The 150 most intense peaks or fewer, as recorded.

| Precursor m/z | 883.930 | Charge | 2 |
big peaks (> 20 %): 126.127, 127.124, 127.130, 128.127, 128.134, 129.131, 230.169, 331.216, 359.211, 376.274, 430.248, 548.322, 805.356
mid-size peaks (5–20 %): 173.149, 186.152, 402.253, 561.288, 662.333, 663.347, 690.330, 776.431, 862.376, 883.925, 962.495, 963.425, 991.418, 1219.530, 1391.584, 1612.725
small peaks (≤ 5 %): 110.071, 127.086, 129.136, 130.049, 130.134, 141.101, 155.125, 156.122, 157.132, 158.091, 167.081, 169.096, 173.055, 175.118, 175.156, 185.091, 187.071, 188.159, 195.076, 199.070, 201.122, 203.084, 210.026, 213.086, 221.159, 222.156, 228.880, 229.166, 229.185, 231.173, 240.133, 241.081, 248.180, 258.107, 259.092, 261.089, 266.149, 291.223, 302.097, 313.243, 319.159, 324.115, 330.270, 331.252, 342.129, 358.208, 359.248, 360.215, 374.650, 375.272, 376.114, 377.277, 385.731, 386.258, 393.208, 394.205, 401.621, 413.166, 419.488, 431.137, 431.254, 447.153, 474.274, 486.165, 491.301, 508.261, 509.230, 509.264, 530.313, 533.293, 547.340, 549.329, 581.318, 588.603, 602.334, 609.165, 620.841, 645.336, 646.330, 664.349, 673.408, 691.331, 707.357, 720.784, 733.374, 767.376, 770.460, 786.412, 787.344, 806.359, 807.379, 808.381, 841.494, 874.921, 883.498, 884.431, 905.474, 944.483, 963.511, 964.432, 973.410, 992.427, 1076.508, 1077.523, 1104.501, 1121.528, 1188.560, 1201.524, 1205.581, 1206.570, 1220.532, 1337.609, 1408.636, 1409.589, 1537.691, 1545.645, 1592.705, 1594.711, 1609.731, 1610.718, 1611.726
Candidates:
1. [+229.1629]-EAMEDGEIDGN[+0.9840]K[+229.1629] [99%]
Mods: a TMT 6/10/11-plex tag on the N-terminus, deamidation on N11 and a TMT 6/10/11-plex tag on K12 | Formula: C67[13C]8H121N15[15N]2O29S | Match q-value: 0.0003 | Protein: Nucleolin (NCL, P19338) | Protein positions: 628-639 | Species: Homo sapiens | Measured neutral mass: 1765.845 Da
Fragment assignments:
126.127  reporter ion
127.124  reporter ion
127.130  reporter ion
128.127  reporter ion
128.134  reporter ion
129.131  reporter ion
129.136  reporter ion
130.134  reporter ion
173.055  int(DG)
187.071  int(GE)
203.084  int(AM)
230.169  cleaved tag
231.173  cleaved tag M+1
261.089  int(ME)
302.097  int(EDG)
331.216  a1
359.211  b1
359.248  y1-17
360.215  b1 M+1
376.114  int(MED)
376.274  y1
377.277  y1 M+1
402.253  a2
430.248  b2
431.137  int(EDGE)
431.254  b2 M+1
447.153  int(AMED)
474.274  y2-17
491.301  y2
530.313  y3-18
533.293  a3
548.322  y3
549.329  y3 M+1
561.288  b3
645.336  y4-18
662.333  a4
663.347  y4
664.349  y4 M+1
690.330  b4
691.331  b4 M+1
776.431  y5
787.344  b5-18
805.356  b5
806.359  b5 M+1
862.376  b6
874.921  precursor-18^2
883.925  precursor^2
884.431  precursor^2 M+1
905.474  y6
944.483  y7-18
962.495  y7
963.425  a7
964.432  a7 M+1
973.410  b7-18
991.418  b7
992.427  b7 M+1
1076.508  a8
1077.523  y8
1104.501  b8
1188.560  y9-18
1201.524  b9-18
1206.570  y9
1219.530  b9
1220.532  b9 M+1
1337.609  y10
1391.584  b11
1408.636  y11

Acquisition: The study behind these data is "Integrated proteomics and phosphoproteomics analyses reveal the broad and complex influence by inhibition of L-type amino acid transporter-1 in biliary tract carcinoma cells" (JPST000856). The sample was prepared from Homo sapiens. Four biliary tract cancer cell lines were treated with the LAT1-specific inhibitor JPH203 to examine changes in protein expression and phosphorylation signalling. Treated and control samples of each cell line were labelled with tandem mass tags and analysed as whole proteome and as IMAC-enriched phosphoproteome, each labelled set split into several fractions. Experimental condition: strain: HuCCT1; material: biliary tract cancer cells; extract: whole proteome. The peptides result from digestion with trypsin. Instrument for these spectra: Q Exactive.